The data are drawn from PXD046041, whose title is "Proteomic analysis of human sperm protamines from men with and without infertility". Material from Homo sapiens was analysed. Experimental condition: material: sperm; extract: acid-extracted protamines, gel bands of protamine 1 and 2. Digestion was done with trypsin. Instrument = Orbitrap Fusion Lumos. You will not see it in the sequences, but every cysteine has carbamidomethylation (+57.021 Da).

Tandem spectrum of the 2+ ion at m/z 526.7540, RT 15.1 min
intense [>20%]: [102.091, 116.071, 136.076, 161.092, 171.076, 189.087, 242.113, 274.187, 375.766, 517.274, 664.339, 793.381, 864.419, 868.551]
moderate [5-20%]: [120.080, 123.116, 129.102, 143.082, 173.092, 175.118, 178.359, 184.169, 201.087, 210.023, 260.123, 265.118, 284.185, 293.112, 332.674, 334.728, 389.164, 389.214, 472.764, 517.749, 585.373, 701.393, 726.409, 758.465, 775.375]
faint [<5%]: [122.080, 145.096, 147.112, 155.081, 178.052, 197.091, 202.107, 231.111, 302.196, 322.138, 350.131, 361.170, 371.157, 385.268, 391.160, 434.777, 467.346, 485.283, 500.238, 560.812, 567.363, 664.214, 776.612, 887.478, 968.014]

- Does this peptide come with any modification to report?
  No, none to report.

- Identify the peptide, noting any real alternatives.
  STAEFQDVR [99%]

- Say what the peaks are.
  175.12 = y1 | 274.19 = y2 | 389.21 = y3 | 517.27 = y4 | 664.34 = y5 | 332.67 = y5^2 | 793.38 = y6 | 864.42 = y7 | 189.09 = b2 | 260.12 = b3 | 389.16 = b4 | 775.38 = y6-H2O | 171.08 = b2-H2O | 242.11 = b3-H2O | 371.16 = b4-H2O | 161.09 = a2 | 361.17 = a4 | 517.75 = prec-H2O^2 | 145.10 = int TA-CO | 155.08 = int TA-H2O | 173.09 = int TA | 201.09 = int AE | 391.16 = int FQD | 120.08 = Imm-F